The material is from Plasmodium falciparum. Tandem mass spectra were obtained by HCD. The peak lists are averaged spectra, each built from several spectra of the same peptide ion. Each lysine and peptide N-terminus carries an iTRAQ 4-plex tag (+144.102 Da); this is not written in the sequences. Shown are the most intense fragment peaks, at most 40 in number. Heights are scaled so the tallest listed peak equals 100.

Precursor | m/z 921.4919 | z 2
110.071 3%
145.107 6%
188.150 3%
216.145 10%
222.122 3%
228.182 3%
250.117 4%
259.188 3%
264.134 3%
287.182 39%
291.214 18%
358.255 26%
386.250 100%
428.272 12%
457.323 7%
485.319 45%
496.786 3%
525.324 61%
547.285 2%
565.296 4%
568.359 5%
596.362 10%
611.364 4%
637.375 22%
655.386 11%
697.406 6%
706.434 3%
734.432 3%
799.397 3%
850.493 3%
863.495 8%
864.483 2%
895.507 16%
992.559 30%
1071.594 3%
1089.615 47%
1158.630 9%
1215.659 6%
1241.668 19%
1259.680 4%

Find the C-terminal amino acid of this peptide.
K, that is, lysine.

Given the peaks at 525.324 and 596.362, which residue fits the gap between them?
The two peaks differ by 71.038; this matches alanine (A), residue mass 71.037.

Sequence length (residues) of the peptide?
The peptide has 15 residues.

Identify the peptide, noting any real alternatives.
AAVVTS[+79.9663]PPPTTAPHK [0.95]

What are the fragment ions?
| m/z | ion |
|---|---|
| 110.071 | Imm-H |
| 145.107 | cleaved tag |
| 188.150 | a1 |
| 216.145 | b1 |
| 259.188 | a2 |
| 287.182 | b2 |
| 291.214 | y1 |
| 358.255 | a3 |
| 386.250 | b3 |
| 428.272 | y2 |
| 457.323 | a4 |
| 485.319 | b4 |
| 496.786 | y8(2+) |
| 525.324 | y3 |
| 565.296 | internal-PPPTTA |
| 568.359 | b5-H2O |
| 596.362 | y4 |
| 655.386 | b6-H3PO4 |
| 697.406 | y5 |
| 895.507 | y7 |
| 992.559 | y8 |
| 1071.594 | y9-H2O |
| 1089.615 | y9 |
| 1158.630 | y10-H3PO4 |
| 1259.680 | y11-H3PO4 |